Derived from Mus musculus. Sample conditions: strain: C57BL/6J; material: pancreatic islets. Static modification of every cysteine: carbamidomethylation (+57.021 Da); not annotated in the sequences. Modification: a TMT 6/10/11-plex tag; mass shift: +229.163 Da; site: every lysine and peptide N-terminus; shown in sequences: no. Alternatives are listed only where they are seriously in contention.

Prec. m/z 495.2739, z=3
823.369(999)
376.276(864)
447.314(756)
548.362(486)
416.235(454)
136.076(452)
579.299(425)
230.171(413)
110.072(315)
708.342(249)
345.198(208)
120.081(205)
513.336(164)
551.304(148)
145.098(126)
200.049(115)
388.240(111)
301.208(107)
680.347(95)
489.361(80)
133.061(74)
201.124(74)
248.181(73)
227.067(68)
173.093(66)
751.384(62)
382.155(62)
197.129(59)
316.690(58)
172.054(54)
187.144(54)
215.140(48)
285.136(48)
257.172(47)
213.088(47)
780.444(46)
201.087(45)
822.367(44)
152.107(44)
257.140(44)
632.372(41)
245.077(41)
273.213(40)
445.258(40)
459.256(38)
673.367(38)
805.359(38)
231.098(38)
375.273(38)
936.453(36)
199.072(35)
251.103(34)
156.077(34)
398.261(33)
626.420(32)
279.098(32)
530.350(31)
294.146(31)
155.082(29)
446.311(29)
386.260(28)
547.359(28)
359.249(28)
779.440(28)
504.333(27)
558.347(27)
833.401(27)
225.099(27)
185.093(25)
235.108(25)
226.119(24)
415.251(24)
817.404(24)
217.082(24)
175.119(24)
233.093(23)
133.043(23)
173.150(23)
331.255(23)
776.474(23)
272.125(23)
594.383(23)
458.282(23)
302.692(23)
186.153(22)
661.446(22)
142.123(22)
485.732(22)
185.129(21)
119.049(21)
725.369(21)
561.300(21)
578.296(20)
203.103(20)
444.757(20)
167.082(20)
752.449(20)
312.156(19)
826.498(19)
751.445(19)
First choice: DAYEN[Deamidated]LTAK - 99%
Modifications: deamidation on N5
Elemental formula: C60[13C]8H108N12[15N]2O22
Calculated monoisotopic mass: 1482.7972 Da
Intensity explained: 67%
Neutral mass: 1482.800 Da
Order not fixed by the main ion series: none
Annotation: y1 376.276, y2 447.314, y3 548.362, y4 661.446, y5 776.474, b1 345.198, b2 416.235, b3 579.299, b4 708.342, b5 823.369, b6 936.453, y1-NH3 359.249, y3-H2O 530.350, b5-H2O 805.359, a2 388.240, a3 551.304, a4 680.347, int(TA-CO) 145.098, int(TA-H2O) 155.082, int(TA) 173.093, int(LT-CO) 187.144, int(LT-H2O) 197.129, int(LT) 215.140, int(EN[Deamidated]-CO) 217.082, int(EN[Deamidated]-H2O) 227.067, int(AY) 235.108, int(EN[Deamidated]) 245.077, imm. Y 136.076, tag ion 230.171